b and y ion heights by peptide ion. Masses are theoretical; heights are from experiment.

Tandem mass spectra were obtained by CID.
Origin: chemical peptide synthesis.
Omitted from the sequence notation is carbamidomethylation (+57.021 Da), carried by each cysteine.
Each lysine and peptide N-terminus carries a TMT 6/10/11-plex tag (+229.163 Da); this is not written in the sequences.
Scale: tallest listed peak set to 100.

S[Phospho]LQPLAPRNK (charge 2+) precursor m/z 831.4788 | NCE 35
376.276,58 y1
397.169,4 b1
464.301,4 y6++
490.319,12 y2
510.253,3 b2
512.827,6 y7++
586.823,10 b8++
633.398,10 y9++
638.311,27 b3
643.845,100 b9++
646.420,3 y3
735.364,3 b4
743.473,30 y4
814.510,62 y5
848.448,8 b5
919.485,18 b6
927.594,2 y6
1024.646,44 y7
1152.705,7 y8
1172.639,12 b8
1265.789,6 y9
1286.682,19 b9

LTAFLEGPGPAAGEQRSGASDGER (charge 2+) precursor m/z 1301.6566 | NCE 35
361.183,3 y3
444.302,7 b2
515.339,13 b3
563.242,2 y5
634.279,6 y6
662.407,33 b4
691.301,2 y7
772.856,2 y16++
775.492,27 b5
778.333,6 y8
821.382,2 y17++
849.893,24 y18++
904.534,100 b6
912.994,2 b16++
934.434,2 y9
956.510,3 b17++
961.556,20 b7
970.956,2 y20++
985.021,3 b18++
1020.539,4 b19++
1044.491,19 y21++
1058.608,4 b8
1062.492,16 y10
1064.055,3 b20++
1080.009,6 y22++
1115.630,9 b9
1121.569,36 b21++
1130.533,6 y23++
1150.079,3 b22++
1191.535,4 y11
1212.683,4 b10
1214.601,42 b23++
1248.556,42 y12
1283.720,35 b11
1319.594,3 y13
1354.757,11 b12
1411.778,4 b13
1487.683,3 y15
1540.821,38 b14
1544.705,4 y16
1641.758,4 y17
1668.879,3 b15
1698.779,47 y18
1824.981,9 b16
1827.822,2 y19
1912.013,4 b17
1940.906,2 y20
1969.034,3 b18

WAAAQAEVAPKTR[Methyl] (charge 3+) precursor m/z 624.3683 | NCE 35
189.135,7 y1
290.182,3 y2
324.224,10 y3++
372.750,38 y4++
408.269,32 y5++
416.250,26 b1
457.803,100 y6++
487.287,28 b2
522.324,18 y7++
557.843,13 y8++
558.324,74 b3
629.361,31 b4
647.440,7 y3
657.391,25 y10++
692.909,39 y11++
728.428,82 y12++
744.493,86 y4
757.419,61 b5
791.461,14 b11++
815.530,54 y5
828.457,26 b6
841.985,28 b12++
914.598,26 y6
957.499,67 b7
1043.641,13 y7
1056.568,16 b8
1114.678,13 y8
1127.605,17 b9
1242.737,1 y9
1313.774,1 y10

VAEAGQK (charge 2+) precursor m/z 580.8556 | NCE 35
329.239,44 b1
376.276,27 y1
400.276,27 b2
504.334,11 y2
529.318,65 b3
561.356,42 y3
600.355,22 b4
632.393,69 y4
657.377,12 b5
761.435,30 y5
785.435,20 b6
832.473,100 y6

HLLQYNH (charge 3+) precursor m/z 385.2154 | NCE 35
156.077,15 y1
184.118,3 b1++
240.660,24 b2++
270.120,4 y2
281.124,6 y4++
297.202,52 b3++
337.666,18 y5++
361.232,65 b4++
367.229,82 b1
394.208,3 y6++
433.183,30 y3
442.763,12 b5++
480.313,100 b2
499.785,34 b6++
561.242,58 y4
593.397,20 b3
674.326,13 y5
721.456,5 b4

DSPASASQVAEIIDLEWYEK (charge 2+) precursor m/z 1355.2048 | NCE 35
376.276,3 y1
432.229,8 b2
505.318,14 y2
600.319,15 b4
668.382,25 y3
687.351,16 b5
758.388,22 b6
783.916,1 y10++
845.420,15 b7
854.461,53 y4
973.479,42 b8
983.504,27 y5
1055.549,4 y16++
1072.547,52 b9
1091.068,2 y17++
1096.588,100 y6
1139.594,2 y18++
1143.584,40 b10
1183.110,4 y19++
1211.615,50 y7
1272.627,54 b11
1324.699,56 y8
1385.711,34 b12
1437.783,30 y9
1498.795,27 b13
1566.825,21 y10
1613.822,63 b14
1637.862,40 y11
1726.906,13 b15
1736.931,16 y12
1855.949,23 b16
1864.989,3 y13
1952.021,9 y14